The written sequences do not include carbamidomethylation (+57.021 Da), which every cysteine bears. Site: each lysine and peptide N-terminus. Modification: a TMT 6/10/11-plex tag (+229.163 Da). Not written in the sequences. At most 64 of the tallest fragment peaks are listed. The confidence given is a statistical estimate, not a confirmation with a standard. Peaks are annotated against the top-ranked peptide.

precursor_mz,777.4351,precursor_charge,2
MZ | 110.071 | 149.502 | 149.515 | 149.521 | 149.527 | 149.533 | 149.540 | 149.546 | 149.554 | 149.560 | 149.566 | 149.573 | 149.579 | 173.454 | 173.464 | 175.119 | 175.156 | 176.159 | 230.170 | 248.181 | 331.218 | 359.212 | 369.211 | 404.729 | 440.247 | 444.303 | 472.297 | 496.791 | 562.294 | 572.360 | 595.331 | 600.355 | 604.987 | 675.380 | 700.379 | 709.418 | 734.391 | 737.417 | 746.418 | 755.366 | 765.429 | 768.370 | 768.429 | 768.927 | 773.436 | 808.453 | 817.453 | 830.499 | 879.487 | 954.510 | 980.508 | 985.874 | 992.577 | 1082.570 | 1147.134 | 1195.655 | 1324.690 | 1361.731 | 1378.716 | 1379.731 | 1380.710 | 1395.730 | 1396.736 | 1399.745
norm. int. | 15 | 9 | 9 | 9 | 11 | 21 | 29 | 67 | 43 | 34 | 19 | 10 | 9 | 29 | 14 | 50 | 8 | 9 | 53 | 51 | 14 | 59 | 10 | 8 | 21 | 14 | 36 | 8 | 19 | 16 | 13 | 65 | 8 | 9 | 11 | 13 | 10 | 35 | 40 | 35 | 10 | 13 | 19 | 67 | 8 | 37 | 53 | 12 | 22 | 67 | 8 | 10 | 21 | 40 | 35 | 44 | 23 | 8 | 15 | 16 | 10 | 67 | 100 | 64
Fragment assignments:
110.07: Imm-H
175.12: y1
230.17: intact tag
331.22: a1
359.21: b1
440.25: b6++
444.30: a2
472.30: b2
496.79: b7++
562.29: y6
572.36: a3
595.33: b10-H2O++
600.36: b3
675.38: y7
709.42: a4
737.42: b4
746.42: y8
768.43: p-H2O++
768.93: p-NH3++
808.45: b5
817.45: y9
879.49: b6
954.51: y10
992.58: b7
1082.57: y11
1195.66: y12
1361.73: b12-H2O
Candidate: ELQHAALGGTATR (secure)
Mods: only the fixed ones; Chemical formula: C63[13C]4H113N20[15N]O21; Theoretical neutral mass: 1552.8524 Da; Error: +2.1 ppm; Bond coverage: 8 of 12; Species: Homo sapiens; Neutral mass: 1552.856 Da

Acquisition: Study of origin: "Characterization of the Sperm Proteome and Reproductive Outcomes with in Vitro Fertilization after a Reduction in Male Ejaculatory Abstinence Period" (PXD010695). The biological material was derived from Homo sapiens. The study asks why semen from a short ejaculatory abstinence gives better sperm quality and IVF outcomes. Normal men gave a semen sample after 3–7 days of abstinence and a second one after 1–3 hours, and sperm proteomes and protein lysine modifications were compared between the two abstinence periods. The sample: material: sperm from semen; clinical group: normal. The digestion used trypsin. Peptides were fragmented with HCD and the spectra were recorded on Orbitrap Fusion.